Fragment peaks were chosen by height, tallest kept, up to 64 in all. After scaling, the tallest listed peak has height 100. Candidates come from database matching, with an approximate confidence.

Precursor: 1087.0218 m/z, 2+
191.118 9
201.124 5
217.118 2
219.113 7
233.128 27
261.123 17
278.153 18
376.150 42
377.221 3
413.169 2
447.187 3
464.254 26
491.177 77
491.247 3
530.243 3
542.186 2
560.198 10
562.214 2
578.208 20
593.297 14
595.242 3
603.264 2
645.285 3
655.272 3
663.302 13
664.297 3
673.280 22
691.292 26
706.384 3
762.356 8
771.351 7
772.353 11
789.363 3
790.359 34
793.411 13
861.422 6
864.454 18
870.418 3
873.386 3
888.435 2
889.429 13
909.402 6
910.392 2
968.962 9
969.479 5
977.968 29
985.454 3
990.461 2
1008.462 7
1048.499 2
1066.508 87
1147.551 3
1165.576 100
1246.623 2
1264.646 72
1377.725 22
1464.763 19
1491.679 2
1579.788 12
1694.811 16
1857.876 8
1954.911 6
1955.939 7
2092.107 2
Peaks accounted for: 278.153 is y2 | 377.221 is y3 | 464.254 is y4 | 593.297 is y5 | 706.384 is y6 | 793.411 is y7 | 864.454 is y8 | 1066.508 is y10 | 1165.576 is y11 | 1264.646 is y12 | 1377.725 is y13 | 1464.763 is y14 | 1579.788 is y15 | 1694.811 is y16 | 1857.876 is y17 | 977.968 is y18++ | 219.113 is b2 | 909.402 is b8 | 1008.462 is b9 | 261.123 is y2-NH3 | 1048.499 is y10-H2O | 1246.623 is y12-H2O | 968.962 is y18-H2O++ | 990.461 is b9-H2O | 191.118 is a2 | 201.124 is SL internal | 376.150 is PYD internal | 447.187 is APYD internal | 491.177 is PYDD internal | 578.208 is PYDDS internal | 691.292 is PYDDSL internal
Top hit: FAPYDDSLVVSDASLESVMK
Conf.: near certain, 99%
Mass error: -0.3 ppm
Bonds covered: 16 of 19
Taxon: Giardia intestinalis
Residues the ladder does not order: F1-A2, S11-D12, M19-K20

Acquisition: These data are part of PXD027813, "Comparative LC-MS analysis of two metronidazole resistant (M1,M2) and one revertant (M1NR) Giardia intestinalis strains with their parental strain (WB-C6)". Material from Giardia lamblia ATCC 50803 was analysed. Experimental condition: material: trophozoite cells; medium: TYI-S-33; strain: WB-C6; genotype: parental, metronidazole sensitive. Protein cleavage by trypsin. Fragmentation by HCD; spectra measured on Q Exactive Plus.